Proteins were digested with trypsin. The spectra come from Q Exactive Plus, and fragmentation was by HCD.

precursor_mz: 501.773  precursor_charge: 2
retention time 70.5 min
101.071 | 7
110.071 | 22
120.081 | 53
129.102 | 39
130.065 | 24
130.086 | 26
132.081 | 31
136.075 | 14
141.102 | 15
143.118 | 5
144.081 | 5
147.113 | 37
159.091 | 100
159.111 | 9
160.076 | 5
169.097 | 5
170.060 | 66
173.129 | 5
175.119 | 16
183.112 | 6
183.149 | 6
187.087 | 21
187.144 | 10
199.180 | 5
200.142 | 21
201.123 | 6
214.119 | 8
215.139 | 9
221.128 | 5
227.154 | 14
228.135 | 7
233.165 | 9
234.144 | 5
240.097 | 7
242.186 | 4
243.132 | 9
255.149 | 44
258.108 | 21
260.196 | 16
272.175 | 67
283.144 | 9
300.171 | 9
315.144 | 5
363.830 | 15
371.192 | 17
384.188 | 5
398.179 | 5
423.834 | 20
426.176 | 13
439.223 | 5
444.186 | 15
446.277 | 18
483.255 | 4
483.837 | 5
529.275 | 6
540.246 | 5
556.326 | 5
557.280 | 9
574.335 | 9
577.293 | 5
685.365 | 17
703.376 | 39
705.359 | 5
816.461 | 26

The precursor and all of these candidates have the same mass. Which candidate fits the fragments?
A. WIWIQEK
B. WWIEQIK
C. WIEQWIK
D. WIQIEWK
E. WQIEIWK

Chosen: C (WIEQWIK).

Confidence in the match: 99%
Fragment assignments:
147.113,y1
260.196,y2
446.277,y3
574.335,y4
703.376,y5
816.461,y6
300.171,b2
129.102,y1-H2O
130.086,y1-NH3
242.186,y2-H2O
556.326,y4-H2O
685.365,y5-H2O
540.246,b4-NH3
272.175,a2
371.192,IEQ internal
426.176,EQW-H2O internal
444.186,EQW internal
101.071,Imm-Q
159.091,Imm-W